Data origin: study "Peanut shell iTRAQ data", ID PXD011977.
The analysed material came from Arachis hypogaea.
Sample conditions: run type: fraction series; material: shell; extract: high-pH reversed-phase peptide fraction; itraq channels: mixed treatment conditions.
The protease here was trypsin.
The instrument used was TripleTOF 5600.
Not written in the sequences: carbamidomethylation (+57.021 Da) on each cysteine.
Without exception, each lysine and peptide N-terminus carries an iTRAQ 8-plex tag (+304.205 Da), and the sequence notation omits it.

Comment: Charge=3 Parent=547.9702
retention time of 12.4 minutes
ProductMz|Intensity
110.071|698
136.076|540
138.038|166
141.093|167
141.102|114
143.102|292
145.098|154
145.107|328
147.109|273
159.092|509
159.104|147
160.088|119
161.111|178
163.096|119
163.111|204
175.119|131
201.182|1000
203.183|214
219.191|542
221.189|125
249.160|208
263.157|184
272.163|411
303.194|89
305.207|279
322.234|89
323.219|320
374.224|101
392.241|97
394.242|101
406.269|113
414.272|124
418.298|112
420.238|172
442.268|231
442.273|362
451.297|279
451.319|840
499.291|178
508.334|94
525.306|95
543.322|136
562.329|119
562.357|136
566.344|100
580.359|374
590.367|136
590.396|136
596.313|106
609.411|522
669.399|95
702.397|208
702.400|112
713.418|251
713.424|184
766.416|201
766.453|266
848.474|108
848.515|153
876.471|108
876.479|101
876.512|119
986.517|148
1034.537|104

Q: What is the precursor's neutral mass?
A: The value is 1640.889 Da, the product of (m/z − 1.00728) and 3.

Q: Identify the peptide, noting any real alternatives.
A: HTLGYWEK
Conf.: near certain
Next best: nothing close

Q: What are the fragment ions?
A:
mz,ion
110.071,imm(H)
136.076,imm(Y)
159.092,imm(W)
263.157,b2-H2O 2+
272.163,b2 2+
414.272,a1
442.273,b1
451.319,y1
525.306,b2-H2O
543.322,b2
562.357,y2-H2O
580.359,y2
596.313,b7 2+
713.424,b4
766.453,y3
876.479,b5
986.517,y5

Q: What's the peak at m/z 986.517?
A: You are looking at y5 at m/z 986.517, which corresponds to the last 5 residues (GYWEK), charge 1+.

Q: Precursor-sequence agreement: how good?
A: Theoretical m/z 547.9785; mass error -15.1 ppm.